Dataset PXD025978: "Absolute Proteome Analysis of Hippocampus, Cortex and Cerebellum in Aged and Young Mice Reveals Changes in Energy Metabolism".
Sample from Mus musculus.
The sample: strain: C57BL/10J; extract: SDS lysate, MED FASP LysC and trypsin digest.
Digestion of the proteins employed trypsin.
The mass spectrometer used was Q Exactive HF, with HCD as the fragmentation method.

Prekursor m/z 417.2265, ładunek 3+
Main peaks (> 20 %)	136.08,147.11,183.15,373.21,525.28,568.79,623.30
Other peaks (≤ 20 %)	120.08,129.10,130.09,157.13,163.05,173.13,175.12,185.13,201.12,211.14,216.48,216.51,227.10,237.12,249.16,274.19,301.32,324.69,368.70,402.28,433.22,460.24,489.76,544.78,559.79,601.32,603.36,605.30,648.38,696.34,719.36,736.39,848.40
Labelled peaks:
- 175.12: y1
- 736.39: y6
- 368.70: y6++
- 433.22: y7++
- 489.76: y8++
- 525.28: y9++
- 568.79: y10++
- 201.12: b2
- 719.36: y6-NH3
- 848.40: y7-NH3
- 559.79: y10-H2O++
- 173.13: a2
- 157.13: internal-AL-CO
- 185.13: internal-AL
- 136.08: immonium Y
Peptide call: ISALEGYRGQR
Assignment confidence: near certain
Bonds covered: 6 of 10
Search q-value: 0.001
From protein: Asparagine--tRNA ligase, cytoplasmic (Nars1, Q8BP47)
Residues: 128-138
Precursor neutral mass: 1248.658 Da